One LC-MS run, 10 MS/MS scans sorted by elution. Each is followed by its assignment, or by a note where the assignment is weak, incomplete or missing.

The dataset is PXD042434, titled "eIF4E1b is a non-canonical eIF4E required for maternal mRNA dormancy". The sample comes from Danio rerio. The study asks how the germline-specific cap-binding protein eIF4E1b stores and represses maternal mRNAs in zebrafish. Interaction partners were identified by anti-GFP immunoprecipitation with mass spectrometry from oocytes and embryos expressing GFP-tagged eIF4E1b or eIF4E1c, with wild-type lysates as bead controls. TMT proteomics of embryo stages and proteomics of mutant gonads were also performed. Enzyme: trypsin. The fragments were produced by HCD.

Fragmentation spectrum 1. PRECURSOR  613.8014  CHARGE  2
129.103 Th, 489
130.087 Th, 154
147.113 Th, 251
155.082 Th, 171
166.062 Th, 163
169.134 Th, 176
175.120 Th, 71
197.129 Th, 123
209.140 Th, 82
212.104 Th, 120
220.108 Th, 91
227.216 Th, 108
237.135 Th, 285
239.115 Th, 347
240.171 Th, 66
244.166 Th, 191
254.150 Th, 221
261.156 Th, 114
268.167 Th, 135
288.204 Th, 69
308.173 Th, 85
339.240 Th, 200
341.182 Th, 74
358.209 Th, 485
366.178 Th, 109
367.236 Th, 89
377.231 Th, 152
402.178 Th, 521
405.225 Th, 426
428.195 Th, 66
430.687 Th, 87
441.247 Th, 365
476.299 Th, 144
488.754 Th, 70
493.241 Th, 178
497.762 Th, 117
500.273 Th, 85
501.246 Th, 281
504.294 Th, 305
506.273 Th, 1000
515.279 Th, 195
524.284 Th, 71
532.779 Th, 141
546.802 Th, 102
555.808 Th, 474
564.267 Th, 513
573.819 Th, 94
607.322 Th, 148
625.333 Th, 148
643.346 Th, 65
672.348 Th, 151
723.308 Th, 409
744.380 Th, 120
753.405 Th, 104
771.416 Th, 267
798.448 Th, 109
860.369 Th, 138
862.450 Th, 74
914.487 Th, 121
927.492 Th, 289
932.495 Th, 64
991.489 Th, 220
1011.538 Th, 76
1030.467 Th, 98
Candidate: VPGIHPST(+79.97)PNK
Probability: 0.85
Other contenders: VPGIHPS(+79.97)TPNK (0.10)
Same sequence; the site is what is uncertain.
Calculated mass: 1225.5856 Da | Protein's organism: Danio rerio | Precursor neutral mass: 1225.588 Da | Residues whose order the peaks leave open: P6-T8
Explained peaks, taking the likeliest candidate: y10^2+ = 564.267; y1-H2O = 129.103; y3 = 358.209; int. PGIH = 405.225; y6 = 723.308; y4-H3PO4 = 441.247; b5 = 504.294; b8-H3PO4 = 771.416; y1 = 147.113; b3 = 254.150; a4 = 339.240; y10-H3PO4^2+ = 515.279; a2 = 169.134; y1-NH3 = 130.087; y6-H3PO4 = 625.333; a5 = 476.299; y7 = 860.369; int. PGI = 268.167; b2 = 197.129; y2 = 261.156; y9 = 1030.467; b4 = 367.236; y7^2+ = 430.687; int. GIH = 308.173; y3-NH3 = 341.182; y9-H3PO4 = 932.495

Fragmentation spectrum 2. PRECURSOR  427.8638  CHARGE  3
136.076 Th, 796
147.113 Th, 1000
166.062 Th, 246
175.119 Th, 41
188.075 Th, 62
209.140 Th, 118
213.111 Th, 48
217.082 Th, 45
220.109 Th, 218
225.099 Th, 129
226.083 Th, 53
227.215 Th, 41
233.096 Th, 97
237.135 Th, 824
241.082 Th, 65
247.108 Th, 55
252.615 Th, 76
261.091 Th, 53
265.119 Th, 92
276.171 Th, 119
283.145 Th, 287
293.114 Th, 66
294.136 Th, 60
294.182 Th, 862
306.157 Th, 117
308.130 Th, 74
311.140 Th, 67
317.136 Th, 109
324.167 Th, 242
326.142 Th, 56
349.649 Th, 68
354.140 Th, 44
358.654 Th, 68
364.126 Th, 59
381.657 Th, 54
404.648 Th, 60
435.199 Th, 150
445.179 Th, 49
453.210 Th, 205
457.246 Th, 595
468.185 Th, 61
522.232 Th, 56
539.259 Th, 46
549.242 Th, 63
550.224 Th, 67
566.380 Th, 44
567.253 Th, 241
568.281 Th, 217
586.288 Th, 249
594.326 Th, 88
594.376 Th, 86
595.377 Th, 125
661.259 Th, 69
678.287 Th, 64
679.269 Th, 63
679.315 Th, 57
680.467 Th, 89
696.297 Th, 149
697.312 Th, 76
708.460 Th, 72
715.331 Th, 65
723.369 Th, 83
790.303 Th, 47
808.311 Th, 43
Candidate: VHSENEEYFK
Probability: 0.99
Calculated mass: 1280.5673 Da | Protein's organism: Danio rerio | Precursor neutral mass: 1280.570 Da | Peptide ends: one end was not made by the enzyme | Residues whose order the peaks leave open: V1-H2
Explained peaks: y1 = 147.113; y2 = 294.182; b2 = 237.135; immonium Y = 136.076; y3 = 457.246; int. YF-CO = 283.145; y4 = 586.288; b3 = 324.167; b5 = 567.253; y4-H2O = 568.281; b4 = 453.210; b4-H2O = 435.199; b6 = 696.297; int. HS = 225.099; y2-H2O = 276.171; a2 = 209.140; b3-H2O = 306.157; int. EY-CO = 265.119; b5-NH3 = 550.224; int. YF = 311.140; int. EY = 293.114; y5 = 715.331; b6-H2O = 678.287; b5-H2O = 549.242; b6-NH3 = 679.269; int. HSEN = 468.185; a5 = 539.259; int. SE = 217.082; int. HSE = 354.140; b7-NH3 = 808.311

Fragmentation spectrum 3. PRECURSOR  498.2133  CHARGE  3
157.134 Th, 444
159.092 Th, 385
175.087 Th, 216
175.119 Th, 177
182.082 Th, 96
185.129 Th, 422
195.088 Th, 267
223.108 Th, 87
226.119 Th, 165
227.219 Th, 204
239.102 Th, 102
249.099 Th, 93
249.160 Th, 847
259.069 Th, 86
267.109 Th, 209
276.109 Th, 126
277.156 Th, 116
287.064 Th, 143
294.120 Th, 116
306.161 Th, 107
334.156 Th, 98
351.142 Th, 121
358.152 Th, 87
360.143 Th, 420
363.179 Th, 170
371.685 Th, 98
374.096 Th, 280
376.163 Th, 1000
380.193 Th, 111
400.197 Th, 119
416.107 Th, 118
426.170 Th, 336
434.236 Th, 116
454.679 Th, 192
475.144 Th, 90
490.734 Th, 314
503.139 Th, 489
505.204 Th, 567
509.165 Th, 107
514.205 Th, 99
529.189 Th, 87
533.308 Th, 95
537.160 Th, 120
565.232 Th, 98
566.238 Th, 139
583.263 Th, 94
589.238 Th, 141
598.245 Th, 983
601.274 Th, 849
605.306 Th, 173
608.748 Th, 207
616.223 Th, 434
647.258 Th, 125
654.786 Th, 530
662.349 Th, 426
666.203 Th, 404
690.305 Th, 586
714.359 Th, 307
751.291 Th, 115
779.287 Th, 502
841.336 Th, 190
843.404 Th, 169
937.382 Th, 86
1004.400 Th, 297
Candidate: LYSC[+45.9877]HELPQHGY
Probability: 0.90
Precursor neutral mass: 1491.618 Da
Explained peaks: y3 = 376.163; y5 = 601.274; a2 = 249.160; b6 = 779.287; int. SC[+45.9877]HE = 503.139; y8^2+ = 490.734; y6 = 714.359; int. SC[+45.9877]H = 374.096; y10^2+ = 608.748; int. PQH = 363.179; y7 = 843.404; int. YSC[+45.9877]H = 537.160; int. C[+45.9877]HE = 416.107; b2 = 277.156; a6 = 751.291; int. HEL = 380.193; y2 = 239.102; y9^2+ = 565.232; y1 = 182.082; int. C[+45.9877]HEL = 529.189; y3-H2O = 358.152

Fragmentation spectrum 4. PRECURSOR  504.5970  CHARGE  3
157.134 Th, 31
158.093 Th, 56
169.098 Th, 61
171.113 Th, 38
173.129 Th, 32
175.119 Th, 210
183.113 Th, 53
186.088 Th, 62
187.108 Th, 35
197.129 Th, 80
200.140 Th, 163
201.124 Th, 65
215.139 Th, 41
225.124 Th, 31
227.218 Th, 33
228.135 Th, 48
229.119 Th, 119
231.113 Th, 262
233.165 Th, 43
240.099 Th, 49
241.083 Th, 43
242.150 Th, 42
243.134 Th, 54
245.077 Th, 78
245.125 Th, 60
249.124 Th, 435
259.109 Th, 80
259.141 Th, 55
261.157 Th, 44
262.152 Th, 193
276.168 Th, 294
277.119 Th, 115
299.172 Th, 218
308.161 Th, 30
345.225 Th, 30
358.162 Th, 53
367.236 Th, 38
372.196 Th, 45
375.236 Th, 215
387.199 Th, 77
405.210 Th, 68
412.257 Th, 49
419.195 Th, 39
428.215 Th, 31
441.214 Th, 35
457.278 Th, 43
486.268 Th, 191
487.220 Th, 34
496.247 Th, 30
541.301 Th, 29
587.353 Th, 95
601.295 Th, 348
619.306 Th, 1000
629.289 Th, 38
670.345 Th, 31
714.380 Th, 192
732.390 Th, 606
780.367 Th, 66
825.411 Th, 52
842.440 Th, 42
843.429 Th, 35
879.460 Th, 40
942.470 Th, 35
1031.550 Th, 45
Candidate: none found
Precursor neutral mass: 1510.769 Da

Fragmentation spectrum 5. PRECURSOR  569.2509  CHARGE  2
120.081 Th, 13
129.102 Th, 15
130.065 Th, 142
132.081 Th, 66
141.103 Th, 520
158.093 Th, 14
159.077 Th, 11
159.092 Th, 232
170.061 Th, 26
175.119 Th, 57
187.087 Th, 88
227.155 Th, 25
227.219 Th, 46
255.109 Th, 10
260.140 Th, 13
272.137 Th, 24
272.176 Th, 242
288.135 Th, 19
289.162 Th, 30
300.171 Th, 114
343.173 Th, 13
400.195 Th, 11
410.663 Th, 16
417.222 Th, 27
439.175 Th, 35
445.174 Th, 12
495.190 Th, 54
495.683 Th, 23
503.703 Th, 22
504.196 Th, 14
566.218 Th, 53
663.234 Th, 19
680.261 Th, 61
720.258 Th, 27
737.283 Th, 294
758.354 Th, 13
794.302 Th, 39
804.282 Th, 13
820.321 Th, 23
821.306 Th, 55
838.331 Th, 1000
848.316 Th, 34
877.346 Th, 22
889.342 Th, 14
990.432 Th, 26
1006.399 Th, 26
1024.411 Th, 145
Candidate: IWTGNC[+45.9877]QNR
Probability: 0.90
Protein's organism: Danio rerio | Precursor neutral mass: 1136.487 Da
Explained peaks: y7 = 838.331; y6 = 737.283; a2 = 272.176; immonium W = 159.092; y8 = 1024.411; b2 = 300.171; y5 = 680.261; y1 = 175.119; y7-NH3 = 821.306; y4 = 566.218; y2 = 289.162; y3 = 417.222; y6-NH3 = 720.258; y8-H2O = 1006.399; y2-NH3 = 272.137; y7-H2O = 820.321; y8-H2O^2+ = 503.703; y5-NH3 = 663.234; int. WT = 288.135; y7-H2O^2+ = 410.663; y1-NH3 = 158.093; y8-NH3^2+ = 504.196; int. WT-CO = 260.140; y3-NH3 = 400.195; int. TG = 159.077

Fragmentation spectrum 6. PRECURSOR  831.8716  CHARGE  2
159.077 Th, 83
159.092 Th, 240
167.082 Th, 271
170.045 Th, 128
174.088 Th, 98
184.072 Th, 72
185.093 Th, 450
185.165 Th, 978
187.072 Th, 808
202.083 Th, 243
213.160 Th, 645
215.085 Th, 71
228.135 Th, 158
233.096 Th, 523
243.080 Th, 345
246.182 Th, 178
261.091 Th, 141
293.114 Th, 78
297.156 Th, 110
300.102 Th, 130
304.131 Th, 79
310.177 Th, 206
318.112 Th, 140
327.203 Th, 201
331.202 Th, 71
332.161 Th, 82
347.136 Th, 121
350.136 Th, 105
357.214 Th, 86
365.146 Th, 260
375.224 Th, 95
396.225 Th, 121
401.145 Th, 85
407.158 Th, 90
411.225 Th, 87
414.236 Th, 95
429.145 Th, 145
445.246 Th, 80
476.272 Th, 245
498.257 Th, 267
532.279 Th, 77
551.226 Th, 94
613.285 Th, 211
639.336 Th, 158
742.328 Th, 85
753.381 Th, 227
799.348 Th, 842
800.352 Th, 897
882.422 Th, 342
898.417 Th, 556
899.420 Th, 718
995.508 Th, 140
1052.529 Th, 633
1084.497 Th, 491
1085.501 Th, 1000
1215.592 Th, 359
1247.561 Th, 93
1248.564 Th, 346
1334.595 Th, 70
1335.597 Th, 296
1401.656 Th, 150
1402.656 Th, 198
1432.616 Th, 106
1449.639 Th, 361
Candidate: EMGEYGLENYTEVK with an M+1 precursor
Probability: 0.99
Calculated mass: 1660.7291 Da | Protein's organism: Danio rerio | Precursor neutral mass: 1661.729 Da (M+1 peak) | Residues whose order the peaks leave open: E1-M2, V13-K14
Explained peaks: y9 = 1052.529; a2 = 233.096; y10 = 1215.592; b2-H2O = 243.080; y7 = 882.422; y8^2+ = 498.257; y4 = 476.272; y6 = 753.381; y12 isotope = 1402.656; y2 = 246.182; y5 = 639.336; y12 = 1401.656; b4-H2O = 429.145; b2 = 261.091; b3 = 318.112; y8 = 995.508; b3-H2O = 300.102; int. GEY = 350.136; y3 = 375.224; int. ENY = 407.158; y3-H2O = 357.214

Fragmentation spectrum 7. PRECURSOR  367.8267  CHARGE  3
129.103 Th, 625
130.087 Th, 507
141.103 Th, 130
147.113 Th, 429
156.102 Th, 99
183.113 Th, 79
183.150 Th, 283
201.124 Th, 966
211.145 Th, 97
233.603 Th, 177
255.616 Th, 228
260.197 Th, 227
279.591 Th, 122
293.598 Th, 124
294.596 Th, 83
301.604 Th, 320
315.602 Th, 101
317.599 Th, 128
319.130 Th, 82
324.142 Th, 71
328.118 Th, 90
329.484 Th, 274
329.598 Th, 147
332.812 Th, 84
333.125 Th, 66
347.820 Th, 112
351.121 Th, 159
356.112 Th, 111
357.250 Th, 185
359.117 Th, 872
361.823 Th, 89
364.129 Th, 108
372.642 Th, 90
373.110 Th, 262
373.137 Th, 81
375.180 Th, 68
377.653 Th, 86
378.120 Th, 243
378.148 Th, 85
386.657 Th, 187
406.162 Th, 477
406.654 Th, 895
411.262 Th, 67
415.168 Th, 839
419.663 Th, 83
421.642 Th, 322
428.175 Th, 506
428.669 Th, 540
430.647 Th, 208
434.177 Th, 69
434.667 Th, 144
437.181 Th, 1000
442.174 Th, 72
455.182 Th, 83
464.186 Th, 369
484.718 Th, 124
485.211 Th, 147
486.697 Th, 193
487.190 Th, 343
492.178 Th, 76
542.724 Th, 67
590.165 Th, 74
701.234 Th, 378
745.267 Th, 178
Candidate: DITVC(+45.99)EPLK with a calcium ion in place of two protons (+37.947 Da); the site is not settled
Probability: 0.40
Precursor neutral mass: 1100.458 Da
Explained peaks: y7^2+ = 437.181; a2 = 201.124; y1-H2O = 129.103; y7-NH3^2+ = 428.669; y1-NH3 = 130.087; y7-H2O^2+ = 428.175; y1 = 147.113; y8^3+ = 329.484; y2 = 260.197; y6^2+ = 386.657; y3 = 357.250; y8-NH3^2+ = 485.211; y8-H2O^2+ = 484.718; y5-H2O^2+ = 328.118; parent-H2O^3+ = 361.823; y6-H2O^2+ = 377.653

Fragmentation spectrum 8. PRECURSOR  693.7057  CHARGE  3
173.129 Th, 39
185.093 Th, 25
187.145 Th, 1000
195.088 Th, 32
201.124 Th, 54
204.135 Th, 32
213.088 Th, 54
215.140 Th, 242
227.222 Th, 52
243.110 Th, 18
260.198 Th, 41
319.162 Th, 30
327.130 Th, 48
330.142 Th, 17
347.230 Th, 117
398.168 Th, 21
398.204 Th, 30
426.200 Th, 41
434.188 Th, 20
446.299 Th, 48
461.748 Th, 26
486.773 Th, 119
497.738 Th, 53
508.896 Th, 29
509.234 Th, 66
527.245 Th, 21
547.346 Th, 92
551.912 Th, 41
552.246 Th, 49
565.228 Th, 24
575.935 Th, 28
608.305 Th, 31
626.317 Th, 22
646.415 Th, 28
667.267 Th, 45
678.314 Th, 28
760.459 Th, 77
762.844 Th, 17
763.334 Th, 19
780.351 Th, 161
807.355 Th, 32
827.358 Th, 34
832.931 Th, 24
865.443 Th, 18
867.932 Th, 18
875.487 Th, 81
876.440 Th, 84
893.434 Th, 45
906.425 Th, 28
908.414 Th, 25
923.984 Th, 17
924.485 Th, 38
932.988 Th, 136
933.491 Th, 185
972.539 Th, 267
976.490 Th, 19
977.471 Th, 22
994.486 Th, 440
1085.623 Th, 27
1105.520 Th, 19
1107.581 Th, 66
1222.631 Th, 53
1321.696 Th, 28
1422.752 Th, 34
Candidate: TILSNQTVDIPDNVTVSLK plus a sodium ion in place of a proton (+21.982 Da), site not determined
Probability: 0.90
Protein's organism: Danio rerio | Precursor neutral mass: 2078.095 Da
Explained peaks: a2 = 187.145; b9 = 994.486; y9 = 972.539; b2 = 215.140; y17^2+ isotope = 933.491; y17^2+ = 932.988; y9^2+ = 486.773; y3 = 347.230; y5 = 547.346; y16^2+ = 876.440; y8 = 875.487; y7 = 760.459; int. LS = 201.124; int. PD = 213.088; y11 = 1222.631; y4 = 446.299; int. PDN = 327.130; y2 = 260.198; int. PDNV = 426.200; int. LS-CO = 173.129; y17-H2O^2+ isotope = 924.485; y13 = 1422.752; y12 = 1321.696; y6 = 646.415; y10 = 1085.623; int. PD-CO = 185.093; y15^2+ = 832.931; int. PDNVTV = 626.317; int. PDNVT = 527.245; y16-NH3^2+ = 867.932; int. NQ = 243.110; int. SNQ = 330.142; y17-H2O^2+ = 923.984

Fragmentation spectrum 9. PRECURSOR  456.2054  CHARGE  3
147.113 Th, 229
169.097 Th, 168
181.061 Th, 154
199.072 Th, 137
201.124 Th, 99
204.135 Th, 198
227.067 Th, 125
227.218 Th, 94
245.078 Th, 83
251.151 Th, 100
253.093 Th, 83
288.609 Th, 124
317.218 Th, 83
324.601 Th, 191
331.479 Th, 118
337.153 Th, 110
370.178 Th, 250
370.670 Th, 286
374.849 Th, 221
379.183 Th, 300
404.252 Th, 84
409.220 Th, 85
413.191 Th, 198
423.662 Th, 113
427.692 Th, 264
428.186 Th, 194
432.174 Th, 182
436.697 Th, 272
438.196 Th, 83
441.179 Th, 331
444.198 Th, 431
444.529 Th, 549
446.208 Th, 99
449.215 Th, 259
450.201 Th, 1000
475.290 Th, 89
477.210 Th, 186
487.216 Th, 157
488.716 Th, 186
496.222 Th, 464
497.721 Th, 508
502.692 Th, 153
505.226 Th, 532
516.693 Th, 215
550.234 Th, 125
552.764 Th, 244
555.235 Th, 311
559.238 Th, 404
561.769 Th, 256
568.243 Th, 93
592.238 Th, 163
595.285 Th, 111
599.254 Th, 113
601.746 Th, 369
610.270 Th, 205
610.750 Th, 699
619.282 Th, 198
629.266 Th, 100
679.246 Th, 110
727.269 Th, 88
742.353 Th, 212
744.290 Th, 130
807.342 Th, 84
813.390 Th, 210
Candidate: EDLHDMLASLGK and a calcium ion in place of two protons (+37.947 Da), position not fixed by the fragments
Probability: 0.90
Precursor neutral mass: 1365.594 Da
Explained peaks: parent-H2O^3+ = 450.201; b11^2+ = 610.750; y9^2+ = 505.226; y9-H2O^2+ = 496.222; b11-H2O^2+ = 601.746; y8^2+ = 436.697; y8-H2O^2+ = 427.692; y10^2+ = 561.769; y10-H2O^2+ = 552.764; y1 = 147.113; y10^3+ = 374.849; b9-H2O^2+ = 516.693; y2 = 204.135; y11^2+ = 619.282; y11^3+ = 413.191; y8-NH3^2+ = 428.186; b5^2+ = 324.601; b4-H2O = 477.210; b2-H2O = 227.067; y9^3+ = 337.153; int. LH = 251.151; int. SL = 201.124; y5 = 475.290; y4 = 404.252; b2 = 245.078; y3 = 317.218

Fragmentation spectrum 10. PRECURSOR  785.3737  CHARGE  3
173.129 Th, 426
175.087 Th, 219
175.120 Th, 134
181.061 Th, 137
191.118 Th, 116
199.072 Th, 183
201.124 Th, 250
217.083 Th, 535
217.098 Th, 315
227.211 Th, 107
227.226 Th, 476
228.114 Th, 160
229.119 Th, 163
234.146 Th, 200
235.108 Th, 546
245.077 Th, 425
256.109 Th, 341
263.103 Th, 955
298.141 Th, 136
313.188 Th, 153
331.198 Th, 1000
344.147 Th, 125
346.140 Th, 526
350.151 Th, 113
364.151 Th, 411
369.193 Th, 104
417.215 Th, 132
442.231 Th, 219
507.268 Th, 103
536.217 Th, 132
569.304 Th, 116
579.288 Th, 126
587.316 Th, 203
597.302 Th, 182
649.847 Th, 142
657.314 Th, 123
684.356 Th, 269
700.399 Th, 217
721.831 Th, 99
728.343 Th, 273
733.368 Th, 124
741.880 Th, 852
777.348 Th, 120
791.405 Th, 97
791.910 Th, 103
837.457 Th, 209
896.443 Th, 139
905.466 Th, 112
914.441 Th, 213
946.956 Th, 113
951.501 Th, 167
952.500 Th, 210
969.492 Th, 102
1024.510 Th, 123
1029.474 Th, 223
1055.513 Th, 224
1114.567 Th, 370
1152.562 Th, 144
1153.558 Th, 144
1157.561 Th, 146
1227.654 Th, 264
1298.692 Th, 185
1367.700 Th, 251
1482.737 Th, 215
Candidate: DENGENLVDPIKDSVMTSAYR with an M+1 precursor
Probability: 0.95
Calculated mass: 2352.0904 Da | Protein's organism: Danio rerio | Precursor neutral mass: 2353.099 Da (M+1 peak) | Residues whose order the peaks leave open: D1-E2, N3-G4, E5-L7, P10-I11, S14-V15, T17-Y20
Explained peaks: y13^2+ = 741.880; a2 = 217.083; b2 = 245.077; y6 = 728.343; y12^2+ = 684.356; y12 = 1367.700; y9 = 1029.474; int. NLVD = 442.231; y13 = 1482.737; y8 = 914.441; y5 = 597.302; y10 = 1157.561; y8-H2O = 896.443; y1 = 175.120; y10^2+ = 579.288; y13-NH3^2+ = 733.368; y14^2+ isotope = 791.910; y17^2+ = 969.492; y14^2+ = 791.405